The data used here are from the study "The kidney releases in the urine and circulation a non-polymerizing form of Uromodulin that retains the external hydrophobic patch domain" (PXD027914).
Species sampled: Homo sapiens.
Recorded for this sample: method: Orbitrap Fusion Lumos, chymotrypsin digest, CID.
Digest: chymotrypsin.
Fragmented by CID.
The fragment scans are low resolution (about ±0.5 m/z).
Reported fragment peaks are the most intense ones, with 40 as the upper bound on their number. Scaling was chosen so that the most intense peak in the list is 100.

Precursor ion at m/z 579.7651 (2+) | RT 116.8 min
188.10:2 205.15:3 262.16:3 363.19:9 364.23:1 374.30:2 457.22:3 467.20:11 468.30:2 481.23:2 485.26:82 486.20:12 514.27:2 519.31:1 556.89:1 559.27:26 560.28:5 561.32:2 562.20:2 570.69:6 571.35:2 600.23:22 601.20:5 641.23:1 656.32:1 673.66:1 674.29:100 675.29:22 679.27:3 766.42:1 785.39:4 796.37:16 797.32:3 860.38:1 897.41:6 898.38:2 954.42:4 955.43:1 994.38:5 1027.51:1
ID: SGPGWDPVTGW 99%
Chemical formula: C54H71N13O16
Intensity explained: 92%
Cleavages seen: 5 of 10
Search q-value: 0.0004
Organism: Homo sapiens
Measured neutral mass: 1157.516 Da
Residues whose order the peaks leave open: S1-W5, P7-V8
Labelled peaks: y(1) at 205.15; y(2) at 262.16; y(3) at 363.19; y(5) at 559.27; y(6) at 674.29; b(5) at 485.26; b(6) at 600.23; b(8) at 796.37; b(9) at 897.41; b(10) at 954.42; y(6)-H2O at 656.32; b(5)-H2O at 467.20; b(7)-H2O at 679.27; a(5) at 457.22; p-H2O²⁺ at 570.69; y(3)+i at 364.23; b(5)-H2O+i at 468.30; b(5)+i at 486.20; y(5)+i at 560.28; b(6)+i at 601.20; y(6)+i at 675.29; b(8)+i at 797.32; b(9)+i at 898.38; b(10)+i at 955.43